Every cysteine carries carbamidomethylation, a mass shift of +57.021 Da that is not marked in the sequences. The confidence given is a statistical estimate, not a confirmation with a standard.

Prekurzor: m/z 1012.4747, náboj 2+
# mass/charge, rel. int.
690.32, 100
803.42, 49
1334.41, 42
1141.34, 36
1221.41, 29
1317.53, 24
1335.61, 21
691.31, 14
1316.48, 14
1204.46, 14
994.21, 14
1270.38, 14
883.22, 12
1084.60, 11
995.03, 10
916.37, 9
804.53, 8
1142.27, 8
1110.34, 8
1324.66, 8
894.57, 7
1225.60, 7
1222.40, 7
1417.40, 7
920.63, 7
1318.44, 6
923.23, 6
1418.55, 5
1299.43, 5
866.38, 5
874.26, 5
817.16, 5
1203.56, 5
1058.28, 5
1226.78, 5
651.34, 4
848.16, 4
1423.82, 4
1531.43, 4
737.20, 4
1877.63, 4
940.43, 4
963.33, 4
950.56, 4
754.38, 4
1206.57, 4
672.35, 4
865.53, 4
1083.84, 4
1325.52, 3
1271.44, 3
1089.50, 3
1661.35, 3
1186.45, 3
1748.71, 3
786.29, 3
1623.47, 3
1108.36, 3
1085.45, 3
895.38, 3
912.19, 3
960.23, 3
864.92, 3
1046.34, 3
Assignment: YIDTNFEGPALLPDDSEK 0.99
Mods: none
Elemental formula: C90H134N20O33
Mass error: -3.6 ppm
Intensity explained: 73%
Backbone bonds with an ion: 11 of 17
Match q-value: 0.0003
Precursor neutral mass: 2022.935 Da
Residues whose order the peaks leave open: Y1-I2, D3-T4, P9-A10, P13-S16
Peak assignments:
690.32  y6
803.42  y7
916.37  y8
1084.60  y10
1141.34  y11
1270.38  y12
1417.40  y13
1531.43  y14
874.26  y16++
754.38  b6
883.22  b7
940.43  b8
1108.36  b10
1221.41  b11
1334.41  b12
1748.71  b16
1877.63  b17
786.29  y7-NH3
737.20  b6-NH3
923.23  b8-NH3
1204.46  b11-NH3
1316.48  b12-H2O
1317.53  b12-NH3
912.19  a8
691.31  y6 13C
804.53  y7 13C
1085.45  y10 13C
1142.27  y11 13C
1222.40  b11 13C
1271.44  y12 13C
1318.44  b12-NH3 13C
1418.55  y13 13C

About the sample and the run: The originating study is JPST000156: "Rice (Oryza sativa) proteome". The biological material was derived from Oryza sativa. Digested with trypsin. Acquisition was done on LTQ Orbitrap. MS2 resolution: low (0.5 m/z tolerance).